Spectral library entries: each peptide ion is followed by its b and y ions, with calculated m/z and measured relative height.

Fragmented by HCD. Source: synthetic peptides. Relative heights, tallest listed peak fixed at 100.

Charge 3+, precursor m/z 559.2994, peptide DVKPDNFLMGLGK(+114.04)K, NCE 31
616.38 : 100 <y5>
747.42 : 98 <y6>
816.39 : 71 <b7>
669.32 : 48 <b6>
446.27 : 41 <y3>
559.36 : 28 <y4>
929.47 : 21 <b8>
374.21 : 11 <y6(2+)>
860.50 : 11 <y7>
389.25 : 10 <y2>
408.70 : 7 <b7(2+)>
731.40 : 6 <y12(2+)>
147.11 : 5 <y1>
465.24 : 5 <b8(2+)>
215.10 : 4 <b2>
280.18 : 3 <y4(2+)>
308.69 : 3 <y5(2+)>
335.16 : 3 <b6(2+)>
667.35 : 3 <y11(2+)>
1117.53 : 3 <b10>
430.75 : 2 <y7(2+)>
555.28 : 2 <b5>

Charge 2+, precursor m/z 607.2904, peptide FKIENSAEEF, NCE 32
166.09 : 100 <y1>
919.45 : 31 <b8>
790.41 : 18 <b7>
276.17 : 17 <b2>
1048.49 : 17 <b9>
518.30 : 10 <b4>
719.37 : 10 <b6>
389.25 : 9 <b3>
295.13 : 5 <y2>
632.34 : 5 <b5>
360.19 : 3 <b6(2+)>
424.17 : 2 <y3>
460.23 : 2 <b8(2+)>
395.71 : 1 <b7(2+)>
1066.51 : 1 <y9>

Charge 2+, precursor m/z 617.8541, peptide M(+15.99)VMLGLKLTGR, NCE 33
744.47 : 100 <y7>
988.60 : 70 <y9>
857.56 : 66 <y8>
247.11 : 59 <b2>
378.15 : 48 <b3>
494.80 : 35 <y9(2+)>
574.37 : 28 <y5>
446.27 : 22 <y4>
687.45 : 16 <y6>
333.19 : 15 <y3>
175.12 : 13 <y1>
429.28 : 13 <y8(2+)>
372.74 : 7 <y7(2+)>
544.34 : 7 <y10(2+)>
1087.67 : 6 <y10>
232.14 : 5 <y2>
902.52 : 5 <b8>
491.24 : 4 <b4>
287.69 : 2 <y5(2+)>
548.26 : 2 <b5>
661.34 : 2 <b6>

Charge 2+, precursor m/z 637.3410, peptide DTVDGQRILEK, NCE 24
579.83 : 100 <y10(2+)>
1127.57 : 66 <b10>
958.53 : 60 <y8>
422.26 : 56 <y7(2+)>
998.53 : 53 <b9>
843.50 : 52 <y7>
529.30 : 43 <y9(2+)>
147.11 : 34 <y1>
217.08 : 27 <b2>
431.18 : 26 <b4>
276.16 : 24 <y2>
885.44 : 20 <b8>
389.24 : 15 <y3>
1057.60 : 15 <y9>
772.36 : 14 <b7>
479.77 : 10 <y8(2+)>
658.42 : 10 <y5>
316.15 : 7 <b3>
502.32 : 6 <y4>
443.22 : 4 <b8(2+)>
564.29 : 4 <b10(2+)>
786.48 : 4 <y6>
499.77 : 3 <b9(2+)>

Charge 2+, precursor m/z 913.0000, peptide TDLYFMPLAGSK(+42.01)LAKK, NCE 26
1054.66 : 100 <y10>
1185.70 : 26 <y11>
1332.77 : 23 <y12>
330.17 : 17 <b3>
640.30 : 16 <b5>
493.23 : 11 <b4>
748.42 : 11 <y13(2+)>
771.34 : 11 <b6>
804.96 : 11 <y14(2+)>
773.49 : 9 <y7>
527.83 : 7 <y10(2+)>
593.35 : 7 <y11(2+)>
666.89 : 6 <y12(2+)>
844.53 : 6 <y8>
147.11 : 4 <y1>
1495.83 : 3 <y13>
217.08 : 2 <b2>
346.24 : 2 <y3>
957.61 : 2 <y9>
459.33 : 1 <y4>
1678.89 : 1 <b15>

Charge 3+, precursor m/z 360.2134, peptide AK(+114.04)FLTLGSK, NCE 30
291.17 : 100 <y3>
505.30 : 72 <y5>
404.25 : 53 <y4>
461.25 : 44 <b3>
147.11 : 39 <y1>
234.14 : 28 <y2>
314.18 : 22 <b2>
618.38 : 15 <y6>
504.30 : 9 <y8(2+)>
574.33 : 9 <b4>
765.45 : 9 <y7>
675.38 : 4 <b5>
202.63 : 2 <y4(2+)>

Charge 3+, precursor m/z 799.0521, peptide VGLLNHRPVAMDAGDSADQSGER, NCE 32
849.37 : 100 <y8>
576.27 : 89 <y5>
652.35 : 89 <b12(2+)>
1006.95 : 89 <y19(2+)>
1021.42 : 79 <y10>
1092.46 : 68 <y11>
270.18 : 63 <b3>
1063.49 : 58 <y20(2+)>
949.92 : 53 <y18(2+)>
691.30 : 47 <y6>
529.32 : 42 <b10(2+)>
762.34 : 42 <y7>
1207.48 : 37 <y12>
175.12 : 32 <y1>
881.39 : 32 <y17(2+)>
964.40 : 32 <y9>
493.80 : 26 <b9(2+)>
773.89 : 26 <b15(2+)>
448.22 : 21 <y4>
687.87 : 21 <b13(2+)>
1148.54 : 21 <y22(2+)>
157.10 : 16 <b2>
395.74 : 16 <b7(2+)>
444.26 : 16 <b8(2+)>
594.84 : 16 <b11(2+)>
817.41 : 16 <b16(2+)>
910.44 : 16 <b18(2+)>
1409.56 : 16 <y14>
361.18 : 11 <y3>
634.37 : 11 <b6>
716.38 : 11 <b14(2+)>
1057.63 : 11 <b10>
1303.69 : 11 <b12>
1338.52 : 11 <y13>
1605.68 : 11 <y16>
1046.50 : 5 <b21(2+)>
1120.03 : 5 <y21(2+)>

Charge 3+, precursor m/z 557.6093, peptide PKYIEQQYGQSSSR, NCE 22
621.30 : 100 <y6>
784.36 : 57 <y7>
436.22 : 43 <y4>
444.23 : 34 <b7(2+)>
564.27 : 26 <y5>
887.46 : 25 <b7>
525.77 : 24 <b8(2+)>
392.68 : 17 <y7(2+)>
618.31 : 17 <b10(2+)>
759.40 : 13 <b6>
349.18 : 11 <y3>
631.34 : 11 <b5>
554.28 : 10 <b9(2+)>
226.15 : 9 <b2>
380.21 : 9 <b6(2+)>
456.71 : 9 <y8(2+)>
585.26 : 9 <y10(2+)>
723.34 : 9 <y12(2+)>
912.42 : 9 <y8>
520.74 : 7 <y9(2+)>
282.64 : 6 <y5(2+)>
502.30 : 6 <b4>
787.38 : 6 <y13(2+)>
389.22 : 5 <b3>
1050.53 : 5 <b8>
262.15 : 2 <y2>
311.15 : 2 <y6(2+)>
661.82 : 2 <b11(2+)>
1107.55 : 2 <b9>

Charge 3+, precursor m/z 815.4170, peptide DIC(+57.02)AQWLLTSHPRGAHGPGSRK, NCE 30
929.00 : 100 <y17(2+)>
835.96 : 82 <y16(2+)>
779.42 : 72 <y15(2+)>
1028.55 : 50 <y19(2+)>
993.03 : 49 <y18(2+)>
722.88 : 46 <y14(2+)>
1108.57 : 38 <y20(2+)>
389.15 : 31 <b3>
560.31 : 24 <y11(2+)>
672.36 : 20 <y13(2+)>
229.12 : 17 <b2>
628.84 : 14 <y12(2+)>
460.19 : 13 <b4>
774.32 : 9 <b6>
588.24 : 5 <b5>
887.41 : 5 <b7>
147.11 : 4 <y1>
601.34 : 3 <y6>
866.46 : 3 <y9>
369.70 : 2 <y7(2+)>
544.32 : 2 <y5>
738.40 : 2 <y7>

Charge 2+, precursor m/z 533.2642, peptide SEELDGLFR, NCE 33
849.45 : 100 <y7>
217.08 : 80 <b2>
607.32 : 78 <y5>
492.29 : 72 <y4>
720.40 : 65 <y6>
346.12 : 31 <b3>
322.19 : 17 <y2>
175.12 : 13 <y1>
435.27 : 5 <y3>
459.21 : 2 <b4>
978.49 : 2 <y8>
360.71 : 1 <y6(2+)>

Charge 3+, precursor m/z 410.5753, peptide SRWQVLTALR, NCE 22
460.29 : 100 <y4>
657.35 : 53 <b5>
558.28 : 44 <b4>
573.37 : 41 <y5>
359.24 : 18 <y3>
279.64 : 16 <b4(2+)>
329.18 : 11 <b5(2+)>
672.44 : 6 <y6>
230.65 : 5 <y4(2+)>
287.19 : 5 <y5(2+)>
288.20 : 5 <y2>
770.43 : 5 <b6>
385.72 : 4 <b6(2+)>
436.24 : 4 <b7(2+)>
175.12 : 3 <y1>
244.14 : 2 <b2>
430.22 : 2 <b3>